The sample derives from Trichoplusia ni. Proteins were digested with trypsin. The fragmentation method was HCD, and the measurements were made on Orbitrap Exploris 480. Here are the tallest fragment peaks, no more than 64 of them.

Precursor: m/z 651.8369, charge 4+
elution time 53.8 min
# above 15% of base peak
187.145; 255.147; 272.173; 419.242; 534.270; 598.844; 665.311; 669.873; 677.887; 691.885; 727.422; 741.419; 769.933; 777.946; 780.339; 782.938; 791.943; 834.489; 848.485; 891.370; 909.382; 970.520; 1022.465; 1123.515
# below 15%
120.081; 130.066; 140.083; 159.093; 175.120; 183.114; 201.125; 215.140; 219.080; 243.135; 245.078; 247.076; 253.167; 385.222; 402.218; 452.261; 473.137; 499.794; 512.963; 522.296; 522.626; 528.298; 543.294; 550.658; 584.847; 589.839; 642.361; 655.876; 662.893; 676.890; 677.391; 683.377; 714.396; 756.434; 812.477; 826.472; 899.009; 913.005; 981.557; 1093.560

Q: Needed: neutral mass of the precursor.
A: That works out to 2603.318 Da: (m/z − 1.00728) × 4.

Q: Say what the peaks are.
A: y1 at 175.120, y2 at 272.173, y3 at 419.242, y4 at 534.270, y5 at 665.311, y6 at 780.339, y7 at 909.382, y8 at 1022.465, y9 at 1123.515, b3 at 385.222, b5 at 543.294, b6 at 642.361, b9^2+ at 499.794, b11^2+ at 598.844, b12^2+ at 691.885, b13^2+ at 741.419, b14^2+ at 791.943, b14^3+ at 528.298, b15^2+ at 848.485, b16^2+ at 913.005, b17^2+ at 970.520, b19^2+ at 1093.560, y2-NH3 at 255.147, y3-NH3 at 402.218, y7-H2O at 891.370, b2-NH3 at 253.167, b9-NH3 at 981.557, b11-H2O^2+ at 589.839, b12-NH3^2+ at 683.377, b14-H2O^2+ at 782.938, int(VT-H2O) at 183.114, int(TI-CO) at 187.145, int(VT) at 201.125, int(TI) at 215.140, int(DM-CO) at 219.080, int(IE) at 243.135, int(ED) at 245.078, int(DM) at 247.076, imm. F at 120.081, imm. W at 159.093

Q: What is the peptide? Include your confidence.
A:
1. IRDASVTVRPTWVTIEDMDFPR - 0.99